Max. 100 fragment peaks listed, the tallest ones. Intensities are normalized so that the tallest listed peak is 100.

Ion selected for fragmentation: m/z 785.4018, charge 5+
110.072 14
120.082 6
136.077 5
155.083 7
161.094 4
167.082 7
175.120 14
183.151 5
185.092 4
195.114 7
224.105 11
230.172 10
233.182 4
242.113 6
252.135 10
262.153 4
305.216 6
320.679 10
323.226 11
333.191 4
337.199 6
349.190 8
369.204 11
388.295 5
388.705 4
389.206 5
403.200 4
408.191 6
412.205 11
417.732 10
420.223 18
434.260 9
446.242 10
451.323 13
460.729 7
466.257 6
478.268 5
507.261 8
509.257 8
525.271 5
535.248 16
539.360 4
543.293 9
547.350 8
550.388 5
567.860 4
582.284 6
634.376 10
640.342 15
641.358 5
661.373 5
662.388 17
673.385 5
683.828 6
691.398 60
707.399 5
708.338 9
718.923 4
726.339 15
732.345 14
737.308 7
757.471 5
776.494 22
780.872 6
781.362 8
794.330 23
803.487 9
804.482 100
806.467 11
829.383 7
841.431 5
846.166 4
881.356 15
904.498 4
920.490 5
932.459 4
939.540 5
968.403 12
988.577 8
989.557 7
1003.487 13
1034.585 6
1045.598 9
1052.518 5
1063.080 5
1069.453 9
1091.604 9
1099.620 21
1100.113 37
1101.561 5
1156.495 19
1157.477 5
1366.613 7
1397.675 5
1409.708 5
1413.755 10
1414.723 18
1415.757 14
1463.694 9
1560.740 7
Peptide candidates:
#1 [TMTpro]-ELSGLPSGPSVGSGPPPPPPGPPPPPISTSSGSDDSASR, probability 0.99
PTMs: a TMTpro tag on the N-terminus | Elemental formula: C164[13C]7H269N43[15N]2O60 | Error: +4.3 ppm | Explained intensity: 50% | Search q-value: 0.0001 | Organism: Mus musculus | Measured neutral mass: 3921.973 Da | Stretches of unproven order: P6-S7, P9-P18, P19-P22, P26-I27, S33-D34
Assigned peaks: 175.120 y1 | 224.105 internal PSG-H2O | 242.113 internal PSG | 252.135 internal GPP | 262.153 y2 | 305.216 cleaved tag | 333.191 y3 | 349.190 internal GPPP | 389.206 internal ISTS | 403.200 y4-NH3 | 420.223 y4 | 434.260 b1 | 446.242 internal PPPPG | 525.271 internal PSGPSV | 535.248 y5 | 543.293 internal PPPPPG | 547.350 b2 | 634.376 b3 | 673.385 b4-H2O | 691.398 b4 | 732.345 y15^2+ | 737.308 y7 | 776.494 a5 | 780.872 y16^2+ | 794.330 y8 | 804.482 b5 | 829.383 y17^2+ | 881.356 y9 | 968.403 y10 | 988.577 b7 | 1003.487 y21^2+ | 1045.598 b8 | 1069.453 y11 | 1156.495 y12 | 1366.613 y14 | 1463.694 y15 | 1560.740 y16

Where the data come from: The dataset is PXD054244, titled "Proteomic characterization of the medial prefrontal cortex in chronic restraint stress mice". Species: Mus musculus. The sample: material: medial prefrontal cortex. Proteins were subjected to digestion with trypsin. The measurements were made on Orbitrap Fusion Lumos.